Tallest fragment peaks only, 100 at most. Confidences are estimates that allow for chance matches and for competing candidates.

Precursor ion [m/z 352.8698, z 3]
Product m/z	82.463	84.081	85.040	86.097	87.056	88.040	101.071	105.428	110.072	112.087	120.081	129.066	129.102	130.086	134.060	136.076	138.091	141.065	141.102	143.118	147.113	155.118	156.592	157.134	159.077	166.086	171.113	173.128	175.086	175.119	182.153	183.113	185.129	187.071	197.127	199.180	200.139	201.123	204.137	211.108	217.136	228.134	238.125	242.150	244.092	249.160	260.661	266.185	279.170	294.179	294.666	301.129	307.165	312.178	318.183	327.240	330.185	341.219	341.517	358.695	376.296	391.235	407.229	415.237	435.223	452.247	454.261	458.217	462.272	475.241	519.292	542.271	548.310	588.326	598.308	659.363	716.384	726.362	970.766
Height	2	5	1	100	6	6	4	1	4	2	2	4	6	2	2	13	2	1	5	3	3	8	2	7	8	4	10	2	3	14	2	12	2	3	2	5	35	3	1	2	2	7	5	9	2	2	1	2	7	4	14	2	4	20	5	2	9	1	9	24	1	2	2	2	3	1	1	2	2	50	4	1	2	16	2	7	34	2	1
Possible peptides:
1) NLIGAIYHR, 99%
Modified residues: none
Calculated monoisotopic mass: 1055.5876 Da
Peak labels: {"imm. L/I": 86.097, "y3": 475.241, "a2": 200.139, "y6": 716.384, "y6²⁺": 358.695, "y2": 312.178, "y4": 588.326, "y4²⁺": 294.666, "y1": 175.119, "imm. Y": 136.076, "int(IG)": 171.113, "int(IGA)": 242.150, "y5²⁺": 330.185, "y5": 659.363, "b2": 228.134, "int(AI-CO)": 157.134, "a1": 87.056, "y3²⁺": 238.125, "imm. H": 110.072, "int(GA-CO)": 101.071, "int(GA)": 129.066, "int(IG-CO)": 143.118, "y7²⁺": 415.237, "y3-NH3": 458.217, "y2²⁺": 156.592, "int(AI)": 185.129, "imm. R-NH3": 112.087, "int(YH)": 301.129, "b2-NH3": 211.108, "b5-NH3": 452.247, "b3": 341.219}

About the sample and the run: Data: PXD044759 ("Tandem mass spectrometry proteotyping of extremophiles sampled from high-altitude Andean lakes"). Experimental condition: organism: unclassified Chromatiaceae bacterium; strain: isolate SS13; material: cells. The sample was digested using trypsin. What were the spectra measured on? Q Exactive HF.